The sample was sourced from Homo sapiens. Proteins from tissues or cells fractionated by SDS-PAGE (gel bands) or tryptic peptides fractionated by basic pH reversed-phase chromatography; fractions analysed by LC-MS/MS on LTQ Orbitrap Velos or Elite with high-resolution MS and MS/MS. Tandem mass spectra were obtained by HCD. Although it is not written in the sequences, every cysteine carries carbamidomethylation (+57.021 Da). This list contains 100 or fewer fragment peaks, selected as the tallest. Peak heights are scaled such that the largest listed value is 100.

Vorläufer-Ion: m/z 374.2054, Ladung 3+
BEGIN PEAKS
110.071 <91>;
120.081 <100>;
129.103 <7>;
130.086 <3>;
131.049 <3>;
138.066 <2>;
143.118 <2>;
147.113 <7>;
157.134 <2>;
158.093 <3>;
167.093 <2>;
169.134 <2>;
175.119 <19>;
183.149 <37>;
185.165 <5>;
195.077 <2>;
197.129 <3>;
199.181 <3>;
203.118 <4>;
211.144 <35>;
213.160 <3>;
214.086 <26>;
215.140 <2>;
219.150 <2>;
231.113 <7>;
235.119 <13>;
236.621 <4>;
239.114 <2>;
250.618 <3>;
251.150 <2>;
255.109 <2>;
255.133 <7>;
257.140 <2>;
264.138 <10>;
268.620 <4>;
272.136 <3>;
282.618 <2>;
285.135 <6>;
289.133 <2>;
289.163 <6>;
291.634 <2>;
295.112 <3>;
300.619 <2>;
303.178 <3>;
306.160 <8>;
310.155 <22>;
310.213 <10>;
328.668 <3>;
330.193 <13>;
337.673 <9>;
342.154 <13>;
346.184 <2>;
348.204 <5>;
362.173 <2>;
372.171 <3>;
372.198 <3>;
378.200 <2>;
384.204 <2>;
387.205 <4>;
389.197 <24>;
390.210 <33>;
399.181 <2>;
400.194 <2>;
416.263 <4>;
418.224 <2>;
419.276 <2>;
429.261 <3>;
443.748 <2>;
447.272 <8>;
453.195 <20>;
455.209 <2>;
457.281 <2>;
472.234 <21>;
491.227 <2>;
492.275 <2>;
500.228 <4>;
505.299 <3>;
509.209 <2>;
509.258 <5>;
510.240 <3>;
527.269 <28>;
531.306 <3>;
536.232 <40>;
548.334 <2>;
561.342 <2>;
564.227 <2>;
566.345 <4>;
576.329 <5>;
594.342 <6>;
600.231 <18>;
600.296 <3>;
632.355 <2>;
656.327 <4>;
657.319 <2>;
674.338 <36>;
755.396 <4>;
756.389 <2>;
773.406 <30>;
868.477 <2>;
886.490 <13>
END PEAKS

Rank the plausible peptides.
HPLVFHTNR
P(correct): 99%
Not ruled out: none close

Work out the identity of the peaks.
175.119: y1 | 289.163: y2 | 390.210: y3 | 527.269: y4 | 264.138: y4++ | 674.338: y5 | 337.673: y5++ | 773.406: y6 | 387.205: y6++ | 886.490: y7 | 443.748: y7++ | 492.275: y8++ | 235.119: b2 | 348.204: b3 | 447.272: b4 | 594.342: b5 | 158.093: y1-NH3 | 272.136: y2-NH3 | 372.198: y3-H2O | 509.258: y4-H2O | 510.240: y4-NH3 | 255.133: y4-H2O++ | 656.327: y5-H2O | 328.668: y5-H2O++ | 755.396: y6-H2O | 378.200: y6-H2O++ | 868.477: y7-H2O | 330.193: b3-H2O | 429.261: b4-H2O | 576.329: b5-H2O | 419.276: a4 | 566.345: a5 | 183.149: internal PL-CO | 185.165: internal LV-CO | 211.144: internal PL | 213.160: internal LV | 239.114: internal HT | 257.140: internal FH-CO | 285.135: internal FH | 310.213: internal PLV | 384.204: internal VFH | 457.281: internal PLVF | 500.228: internal FHTN | 110.071: imm. H | 120.081: imm. F